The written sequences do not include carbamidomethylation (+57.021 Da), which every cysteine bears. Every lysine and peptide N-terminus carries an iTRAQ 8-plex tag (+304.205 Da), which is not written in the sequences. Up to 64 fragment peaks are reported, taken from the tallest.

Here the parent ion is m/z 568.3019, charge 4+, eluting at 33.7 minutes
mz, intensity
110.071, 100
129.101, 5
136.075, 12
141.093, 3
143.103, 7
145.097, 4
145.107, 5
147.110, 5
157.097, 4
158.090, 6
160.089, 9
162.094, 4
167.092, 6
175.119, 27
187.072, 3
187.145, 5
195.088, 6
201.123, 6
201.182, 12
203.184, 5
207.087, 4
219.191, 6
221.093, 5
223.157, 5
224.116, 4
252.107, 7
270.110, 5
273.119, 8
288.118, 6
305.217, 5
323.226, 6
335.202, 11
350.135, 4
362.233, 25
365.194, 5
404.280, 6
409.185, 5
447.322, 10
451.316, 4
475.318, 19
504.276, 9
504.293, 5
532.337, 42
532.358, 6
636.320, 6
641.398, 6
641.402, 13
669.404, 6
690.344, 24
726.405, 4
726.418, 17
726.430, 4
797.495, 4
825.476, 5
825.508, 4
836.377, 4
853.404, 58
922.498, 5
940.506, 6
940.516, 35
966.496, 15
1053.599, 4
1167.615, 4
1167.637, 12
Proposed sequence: GLGHGVDLNHIYGETLDR
Reliability: very strong
Not ruled out: -
Formula: C92[13C]7H156N29[15N]O31
Calculated monoisotopic mass: 2269.1758 Da
Precursor mass error: +1.2 ppm
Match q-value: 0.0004
From protein: Prostaglandin G/H synthase 2 (Ptgs2, Q05769)
Residues: 209-226
Interpreted peaks:
immonium H: 110.071
internal GV-CO: 129.101
immonium Y: 136.075
internal GV: 157.097
y1-NH3: 158.090
internal GH-CO: 167.092
y1: 175.119
internal GE: 187.072
internal GH: 195.088
internal YG: 221.093
internal NH-CO: 224.116
internal NH: 252.107
internal GET-H2O: 270.110
y2-NH3: 273.119
internal GET: 288.118
b4(2+): 335.202
internal YGE: 350.135
b1: 362.233
internal LNH: 365.194
internal HGVD: 409.185
a2: 447.322
b2: 475.318
y4: 504.276
b3: 532.337
a4: 641.402
b4: 669.404
y6: 690.344
b5: 726.418
a6: 797.495
b6: 825.476
y7-NH3: 836.377
y7: 853.404
b7-H2O: 922.498
b7: 940.516
y8: 966.496
b8: 1053.599
b9: 1167.637

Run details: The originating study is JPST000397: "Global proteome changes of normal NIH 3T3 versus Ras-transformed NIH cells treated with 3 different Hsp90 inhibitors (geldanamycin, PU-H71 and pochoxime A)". In terms of species, the sample is from Mus musculus. The digesting enzyme was trypsin. Data were collected on TripleTOF 5600.